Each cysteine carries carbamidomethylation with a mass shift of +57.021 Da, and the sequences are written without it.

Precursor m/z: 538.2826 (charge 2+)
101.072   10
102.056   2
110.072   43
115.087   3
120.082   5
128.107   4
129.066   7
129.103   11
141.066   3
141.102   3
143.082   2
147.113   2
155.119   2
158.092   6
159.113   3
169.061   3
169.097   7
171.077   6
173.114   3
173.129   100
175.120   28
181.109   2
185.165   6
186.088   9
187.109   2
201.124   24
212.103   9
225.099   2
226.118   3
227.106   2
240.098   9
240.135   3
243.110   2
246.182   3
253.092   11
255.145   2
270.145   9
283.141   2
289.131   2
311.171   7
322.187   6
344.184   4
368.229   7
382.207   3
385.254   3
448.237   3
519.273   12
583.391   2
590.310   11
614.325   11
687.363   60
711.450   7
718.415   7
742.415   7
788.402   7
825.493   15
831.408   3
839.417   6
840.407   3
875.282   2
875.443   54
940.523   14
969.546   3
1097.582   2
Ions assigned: 175.12 y1; 448.24 y4; 519.27 y5; 590.31 y6; 687.36 y7; 344.18 y7^2+; 875.44 y9; 201.12 b2; 158.09 y1-NH3; 289.13 y2-NH3; 270.15 b3-H2O; 173.13 a2; 115.09 internal-AA-CO; 141.10 internal-PA-CO; 143.08 internal-AA; 159.11 internal-VS-CO; 169.10 internal-PA; 187.11 internal-VS; 240.14 internal-PAA; 311.17 internal-PAAA; 382.21 internal-PAAAA
ID: TVSTPAAAAMR (prob. 99%)
Precursor mass error: +1.4 ppm | Share of listed intensity explained: 56% | Backbone bonds with an ion: 6 of 10 | Source protein: 60S ribosomal protein L43 (NCU07562, Q7S1Z1) | Location: 70-80 | Species: Neurospora crassa | Neutral mass: 1074.551 Da | Order not shown by the fragments: T1-V2, S3-T4, A8-M10

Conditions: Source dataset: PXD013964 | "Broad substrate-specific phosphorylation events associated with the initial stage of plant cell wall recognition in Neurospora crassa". Taxon: Neurospora crassa. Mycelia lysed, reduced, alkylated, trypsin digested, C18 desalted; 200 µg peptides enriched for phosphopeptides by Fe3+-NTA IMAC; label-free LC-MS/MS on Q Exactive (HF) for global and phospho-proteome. Proteolytic enzyme: trypsin.